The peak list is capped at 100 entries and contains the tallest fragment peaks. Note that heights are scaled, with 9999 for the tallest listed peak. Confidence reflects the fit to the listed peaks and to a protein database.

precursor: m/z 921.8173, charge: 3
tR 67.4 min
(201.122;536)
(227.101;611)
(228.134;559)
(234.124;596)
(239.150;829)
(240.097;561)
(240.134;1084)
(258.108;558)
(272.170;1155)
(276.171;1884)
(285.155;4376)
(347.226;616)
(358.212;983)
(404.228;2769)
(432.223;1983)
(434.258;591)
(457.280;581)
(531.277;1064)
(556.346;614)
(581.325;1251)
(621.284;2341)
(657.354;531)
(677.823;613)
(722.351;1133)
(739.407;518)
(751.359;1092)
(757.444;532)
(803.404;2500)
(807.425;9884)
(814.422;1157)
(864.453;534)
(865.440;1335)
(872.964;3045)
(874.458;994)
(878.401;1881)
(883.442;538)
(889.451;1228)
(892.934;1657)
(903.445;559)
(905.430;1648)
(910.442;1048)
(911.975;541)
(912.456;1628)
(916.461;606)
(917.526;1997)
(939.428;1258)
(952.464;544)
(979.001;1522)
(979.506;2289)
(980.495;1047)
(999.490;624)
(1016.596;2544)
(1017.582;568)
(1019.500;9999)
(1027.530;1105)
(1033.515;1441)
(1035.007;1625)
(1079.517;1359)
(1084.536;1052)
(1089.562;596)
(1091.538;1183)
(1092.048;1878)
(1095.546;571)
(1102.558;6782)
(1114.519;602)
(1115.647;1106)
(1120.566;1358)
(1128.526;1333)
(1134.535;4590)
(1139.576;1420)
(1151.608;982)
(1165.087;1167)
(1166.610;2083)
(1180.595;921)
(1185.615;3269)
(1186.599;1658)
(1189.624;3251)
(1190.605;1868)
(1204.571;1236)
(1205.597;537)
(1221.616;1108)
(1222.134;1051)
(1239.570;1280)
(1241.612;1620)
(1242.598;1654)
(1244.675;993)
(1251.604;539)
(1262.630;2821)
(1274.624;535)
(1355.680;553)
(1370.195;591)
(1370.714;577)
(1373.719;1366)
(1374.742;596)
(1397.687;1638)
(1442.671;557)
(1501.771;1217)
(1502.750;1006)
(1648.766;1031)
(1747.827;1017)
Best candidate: VANFKPFIVVEEQKDPDPEFSTVK, very high
Molecular formula: C128H195N29O39
Precursor mass error: +4.8 ppm
Intensity explained: 52%
Cleavages seen: 16 of 23
Taxon: Nasonia vitripennis
Assigned peaks:
internal TV 201.122
internal PE 227.101
internal EQ-18 240.097
internal EQ 258.108
internal FK 276.171
b3 285.155
y3 347.226
internal PFI 358.212
a4 404.228
b4 432.223
y4 434.258
internal PFIV 457.280
internal PFIVV 556.346
y5 581.325
y13-18^2 751.359
y7 807.425
b15-17^2 864.453
b15^2 872.964
y8-17 905.430
b8 917.526
b17^2 979.001
b17^2 13C 979.506
y17^2 980.495
b9 1016.596
y9 1019.500
b18^2 1027.530
b19^2 1092.048
y19^2 1102.558
b10 1115.647
y10 1134.535
y20^2 1166.610
y11 1262.630
b12 1373.719
y14 1648.766
y15 1747.827

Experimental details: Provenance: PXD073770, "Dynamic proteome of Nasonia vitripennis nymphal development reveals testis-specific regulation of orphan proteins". Source species: Nasonia vitripennis. Proteins were cut into peptides with trypsin. The data come from Q Exactive HF.